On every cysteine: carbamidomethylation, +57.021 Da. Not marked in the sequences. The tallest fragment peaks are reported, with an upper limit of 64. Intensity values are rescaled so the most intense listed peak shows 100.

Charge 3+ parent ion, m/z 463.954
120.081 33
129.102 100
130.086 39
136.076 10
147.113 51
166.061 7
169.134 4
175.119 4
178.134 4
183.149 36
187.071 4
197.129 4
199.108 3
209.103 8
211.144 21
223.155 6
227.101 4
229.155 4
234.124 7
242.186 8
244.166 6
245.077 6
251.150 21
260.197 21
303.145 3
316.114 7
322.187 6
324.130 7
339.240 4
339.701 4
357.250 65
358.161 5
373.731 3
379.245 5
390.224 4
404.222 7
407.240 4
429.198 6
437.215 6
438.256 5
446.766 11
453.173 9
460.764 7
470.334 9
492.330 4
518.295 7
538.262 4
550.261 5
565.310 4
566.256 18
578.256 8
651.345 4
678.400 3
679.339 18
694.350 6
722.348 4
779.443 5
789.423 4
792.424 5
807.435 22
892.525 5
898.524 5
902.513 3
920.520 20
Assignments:
ion	m/z
y1 +K	147.113
y2 +L	260.197
y3 +P	357.250
y4 +I	470.334
y8	898.524
y9(2+) +H	518.295
b2 +LK	242.186
b4 +LH	492.330
b6 +AD	678.400
b6(2+)	339.701
b7 +E	807.435
b7(2+)	404.222
b8 +I	920.520
b8(2+)	460.764
y1-H2O	129.102
y1-NH3	130.086
y3-H2O	339.240
b3-H2O(2+)	169.134
b7-H2O	789.423
b8-H2O	902.513
a7	779.443
a8	892.525
int. ADE	316.114
int. LHA	322.187
int. HAD	324.130
int. DEI	358.161
int. KLH	379.245
int. ADEI	429.198
int. LHAD	437.215
int. HADE	453.173
Proposed peptide: LKLHADEIIPLK
Reliability: 99%
Modified residues: none | Formula: C65H112N16O17 | Backbone bonds with an ion: 9 of 11 | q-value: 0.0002 | From protein: Imidazolonepropionase (hutI, Q73RN8) | Taxon: Treponema denticola | Measured neutral mass: 1388.840 Da | Residues whose order the peaks leave open: L1-K2, A5-D6

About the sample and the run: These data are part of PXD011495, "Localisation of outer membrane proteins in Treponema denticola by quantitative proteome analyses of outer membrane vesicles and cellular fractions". Source species: Treponema denticola ATCC 35405. Sample conditions: strain: ATCC 35405. Enzyme used for proteolysis: trypsin. What were the spectra measured on? Q Exactive.